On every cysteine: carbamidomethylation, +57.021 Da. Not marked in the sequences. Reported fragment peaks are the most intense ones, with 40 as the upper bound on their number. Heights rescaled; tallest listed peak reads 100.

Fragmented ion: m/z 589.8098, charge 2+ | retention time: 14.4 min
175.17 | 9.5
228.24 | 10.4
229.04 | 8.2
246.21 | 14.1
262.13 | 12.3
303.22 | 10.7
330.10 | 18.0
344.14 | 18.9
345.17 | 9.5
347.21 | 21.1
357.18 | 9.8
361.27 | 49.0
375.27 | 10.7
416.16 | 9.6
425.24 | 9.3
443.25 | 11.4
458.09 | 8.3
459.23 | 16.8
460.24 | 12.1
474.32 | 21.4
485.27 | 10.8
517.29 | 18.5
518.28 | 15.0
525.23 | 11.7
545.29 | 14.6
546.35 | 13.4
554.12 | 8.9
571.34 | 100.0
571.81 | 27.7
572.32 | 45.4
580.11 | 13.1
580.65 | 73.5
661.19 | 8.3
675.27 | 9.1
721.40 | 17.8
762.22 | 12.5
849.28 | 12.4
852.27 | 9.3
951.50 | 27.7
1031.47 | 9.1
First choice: KVVMSSSPSTR, probability 0.99
Elemental formula: C48H87N15O17S; Explained intensity: 29%; Protein match: 3-beta hydroxysteroid dehydrogenase/isomerase domain-containing protein (AB1Y20_007905, A0AB34IUT4); Neutral mass: 1177.605 Da; Residues the ladder does not order: K1-V2, S6-T10
Fragment annotation: y1+ = 175.17, b2+ = 228.24, y7++ = 361.27, b4+ = 458.09, b5+ = 545.29, prec-H2O++ = 580.65, y7+ = 721.40, y8+ = 852.27, y9+ = 951.50

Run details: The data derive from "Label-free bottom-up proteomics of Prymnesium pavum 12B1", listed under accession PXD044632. The sample derives from Prymnesium parvum. Experimental condition: strain: 12B1; material: lyophilized cell pellet; extract: tryptic peptides (urea/SDS lysate). Proteins were digested with trypsin. For these measurements the instrument was Orbitrap Fusion and fragmentation was done by CID. Fragment tolerance: 0.5 m/z.